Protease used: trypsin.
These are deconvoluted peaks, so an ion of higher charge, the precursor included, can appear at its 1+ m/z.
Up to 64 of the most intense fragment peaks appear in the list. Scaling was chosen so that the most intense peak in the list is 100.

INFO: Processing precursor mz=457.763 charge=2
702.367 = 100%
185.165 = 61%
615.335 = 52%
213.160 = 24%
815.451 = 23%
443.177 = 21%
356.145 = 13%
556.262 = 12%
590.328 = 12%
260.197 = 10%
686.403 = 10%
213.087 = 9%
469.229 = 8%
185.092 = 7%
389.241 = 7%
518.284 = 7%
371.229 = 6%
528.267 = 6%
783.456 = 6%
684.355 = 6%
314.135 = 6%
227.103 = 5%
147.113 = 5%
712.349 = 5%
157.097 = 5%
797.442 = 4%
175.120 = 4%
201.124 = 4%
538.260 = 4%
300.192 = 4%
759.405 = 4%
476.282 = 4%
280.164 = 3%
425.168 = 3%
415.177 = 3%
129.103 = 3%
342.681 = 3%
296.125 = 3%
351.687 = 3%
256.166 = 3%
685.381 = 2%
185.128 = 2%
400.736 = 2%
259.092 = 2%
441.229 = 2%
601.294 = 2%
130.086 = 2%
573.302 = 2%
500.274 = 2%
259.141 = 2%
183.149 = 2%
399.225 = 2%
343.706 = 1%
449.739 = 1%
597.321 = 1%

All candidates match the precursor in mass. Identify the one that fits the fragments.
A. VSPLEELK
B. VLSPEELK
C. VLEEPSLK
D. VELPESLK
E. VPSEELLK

Selected: B, VLSPEELK.

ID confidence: confident
Explained peaks:
129.103	y1-H2O+
130.086	y1-NH3+
147.113	y1+
157.097	int SP-CO
185.092	int SP
185.165	a2+
201.124	int LS
213.160	b2+
227.103	int PE
259.092	int EE
260.197	y2+
296.125	int SPE-H2O
300.192	b3+
314.135	int SPE
342.681	y6-H2O++
351.687	y6++
356.145	int PEE
371.229	y3-H2O+
389.241	y3+
399.225	y7-H2O++
443.177	int SPEE
469.229	int PEEL
500.274	y4-H2O+
518.284	y4+
597.321	y5-H2O+
615.335	y5+
684.355	y6-H2O+
702.367	y6+
797.442	y7-H2O+
815.451	y7+